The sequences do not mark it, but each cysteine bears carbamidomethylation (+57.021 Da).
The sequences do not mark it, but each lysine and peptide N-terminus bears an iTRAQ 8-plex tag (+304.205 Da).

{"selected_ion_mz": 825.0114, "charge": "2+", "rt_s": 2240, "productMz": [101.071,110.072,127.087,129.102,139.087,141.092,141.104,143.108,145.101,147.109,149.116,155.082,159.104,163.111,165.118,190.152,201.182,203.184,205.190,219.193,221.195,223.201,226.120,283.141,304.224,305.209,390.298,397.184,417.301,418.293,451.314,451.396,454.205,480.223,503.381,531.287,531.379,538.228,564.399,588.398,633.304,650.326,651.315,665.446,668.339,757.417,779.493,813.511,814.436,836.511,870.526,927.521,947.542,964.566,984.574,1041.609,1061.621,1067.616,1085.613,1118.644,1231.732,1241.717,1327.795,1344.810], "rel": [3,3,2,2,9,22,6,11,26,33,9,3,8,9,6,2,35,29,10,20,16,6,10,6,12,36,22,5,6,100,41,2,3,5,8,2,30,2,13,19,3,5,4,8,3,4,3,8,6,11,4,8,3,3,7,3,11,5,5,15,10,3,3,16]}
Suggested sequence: ILGPQGNTIK [99%]
Mods: only the fixed ones
Elemental formula: C60[13C]14H129N19[15N]2O20
Monoisotopic mass: 1648.0133 Da
Matched intensity: 51%
Bond coverage: 9 of 9
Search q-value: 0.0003
Precursor neutral mass: 1648.008 Da
Residues whose order the peaks leave open: none
Fragment annotation: 451.31: y1, 564.40: y2, 665.45: y3, 779.49: y4, 836.51: y5, 964.57: y6, 1061.62: y7, 1118.64: y8, 1231.73: y9, 418.29: b1, 531.38: b2, 588.40: b3, 813.51: b5, 870.53: b6, 984.57: b7, 1085.61: b8, 947.54: y6-17, 1067.62: b8-18, 390.30: a1, 503.38: a2, 127.09: int. GP-28, 155.08: int. GP, 283.14: int. GPQ, 397.18: int. PQGN, 101.07: Imm-Q, 305.21: cleaved tag

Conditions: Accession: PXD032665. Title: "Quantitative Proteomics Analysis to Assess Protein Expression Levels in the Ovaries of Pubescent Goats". Source species: Capra hircus. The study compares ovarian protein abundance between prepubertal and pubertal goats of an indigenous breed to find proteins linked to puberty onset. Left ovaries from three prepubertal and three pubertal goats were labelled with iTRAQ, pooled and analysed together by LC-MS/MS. Recorded for this sample: strain: Anhui white goat; material: ovary; itraq mix: prepubertal and pubertal ovaries. The protein sample was treated with trypsin for digestion. Instrument of acquisition: Q Exactive HF.